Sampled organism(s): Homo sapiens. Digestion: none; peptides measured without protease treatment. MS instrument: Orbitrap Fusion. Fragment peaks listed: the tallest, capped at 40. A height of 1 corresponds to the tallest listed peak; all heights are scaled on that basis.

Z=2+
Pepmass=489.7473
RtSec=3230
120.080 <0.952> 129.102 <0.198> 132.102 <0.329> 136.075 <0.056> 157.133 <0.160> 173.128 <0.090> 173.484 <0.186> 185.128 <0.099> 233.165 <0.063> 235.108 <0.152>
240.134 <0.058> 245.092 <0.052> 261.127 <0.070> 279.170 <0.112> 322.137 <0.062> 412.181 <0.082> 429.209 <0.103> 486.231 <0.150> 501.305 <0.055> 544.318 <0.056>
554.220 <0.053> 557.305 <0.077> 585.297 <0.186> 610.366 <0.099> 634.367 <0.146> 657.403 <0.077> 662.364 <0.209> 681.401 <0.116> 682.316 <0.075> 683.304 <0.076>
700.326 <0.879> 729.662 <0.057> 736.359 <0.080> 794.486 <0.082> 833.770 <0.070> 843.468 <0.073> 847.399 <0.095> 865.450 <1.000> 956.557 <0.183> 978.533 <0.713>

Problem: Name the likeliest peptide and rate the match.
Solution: KQGDGVDFL
Estimated probability: 99%
Also possible: -

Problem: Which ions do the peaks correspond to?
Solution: imm. F at 120.080, b7 at 700.326, y1 at 132.102, b6 at 585.297, b5-17^2+ at 235.108, b5 at 486.231, y2 at 279.170, b4 at 429.209, b8 at 847.399, b4-17 at 412.181, a6 at 557.305, b7-17 at 683.304, b7-18 at 682.316, b2-17 at 240.134

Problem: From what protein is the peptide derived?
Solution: Ubiquitin carboxyl-terminal hydrolase 39 (USP39, Q53GS9), residues 315 to 323.

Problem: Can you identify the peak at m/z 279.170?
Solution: m/z 279.170 is y2: the last 2 residues (FL), charge 1+.

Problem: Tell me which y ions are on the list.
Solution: y1 and y2.

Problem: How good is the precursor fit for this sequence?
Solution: Theoretical m/z = 489.7482, thus error = -1.8 ppm.